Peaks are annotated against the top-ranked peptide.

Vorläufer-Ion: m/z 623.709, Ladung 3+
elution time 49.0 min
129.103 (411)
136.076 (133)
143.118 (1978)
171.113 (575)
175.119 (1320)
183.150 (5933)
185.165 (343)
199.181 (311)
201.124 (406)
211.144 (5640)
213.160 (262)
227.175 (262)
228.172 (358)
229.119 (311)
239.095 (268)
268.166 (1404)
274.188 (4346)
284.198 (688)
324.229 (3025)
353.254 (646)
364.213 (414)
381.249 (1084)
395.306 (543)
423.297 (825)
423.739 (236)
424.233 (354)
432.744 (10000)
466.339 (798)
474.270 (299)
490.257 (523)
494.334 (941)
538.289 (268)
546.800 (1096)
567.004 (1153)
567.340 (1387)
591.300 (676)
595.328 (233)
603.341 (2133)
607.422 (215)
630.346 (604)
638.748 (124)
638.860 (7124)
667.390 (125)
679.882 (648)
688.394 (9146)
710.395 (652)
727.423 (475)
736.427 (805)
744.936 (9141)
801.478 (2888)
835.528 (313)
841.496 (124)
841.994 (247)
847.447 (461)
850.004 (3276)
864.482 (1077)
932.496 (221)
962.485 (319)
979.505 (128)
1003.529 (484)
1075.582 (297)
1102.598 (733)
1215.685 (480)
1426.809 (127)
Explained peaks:
y1 +R: 175.119
y2 +V: 274.188
y4 +AE: 474.270
y6 +PR: 727.423
y6 2+: 364.213
y7 +H: 864.482
y7 2+: 432.744
y8 +D: 979.505
y8 2+: 490.257
y9 2+ +L: 546.800
y10 2+ +L: 603.341
y11 2+ +A: 638.860
y12 2+ +V: 688.394
y13 2+ +L: 744.936
y14 2+ +L: 801.478
y15 2+ +P: 850.004
y15 3+: 567.004
b2 +GL: 171.113
b3 +P: 268.166
b4 +L: 381.249
b5 +L: 494.334
y6-NH3: 710.395
y7-NH3: 847.447
y7-H2O 2+: 423.739
y7-NH3 2+: 424.233
y8-NH3: 962.485
y9-NH3 2+: 538.289
y11-NH3 2+: 630.346
y12-NH3 2+: 679.882
y13-NH3 2+: 736.427
y15-NH3 2+: 841.496
a2: 143.118
a4: 353.254
a5: 466.339
internal LP-CO: 183.150
internal LV-CO: 185.165
internal LL-CO: 199.181
internal LD-CO: 201.124
internal LP: 211.144
internal LV: 213.160
internal LL: 227.175
internal LD: 229.119
internal LVA: 284.198
internal LPL: 324.229
internal PLLV: 423.297
internal PLLVAL: 607.422
y15 3+ isotope: 567.340
y15-NH3 2+ isotope: 841.994
Sequence: GLPLLVALLDHPRAEVR (near certain, 99%)
Modified residues: none | Formula: C85H145N25O22 | Explained intensity: 94% | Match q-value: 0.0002 | Source protein: Splicing regulator ARVCF (ARVCF, O00192) | Precursor neutral mass: 1868.105 Da

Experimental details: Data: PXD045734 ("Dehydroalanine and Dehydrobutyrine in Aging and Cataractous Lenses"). Taxonomy: Homo sapiens. Lens regions homogenized and split into water-soluble, urea-soluble and urea-insoluble fractions; reduced, alkylated, trypsin-digested, STAGE-tip cleaned; nanoLC C18 90-min gradient, Q Exactive Plus, data-dependent HCD MS/MS. Conditions of this sample: material: lens fiber cells; extract: urea-insoluble fraction. Cleaved with trypsin. The fragmentation method was HCD.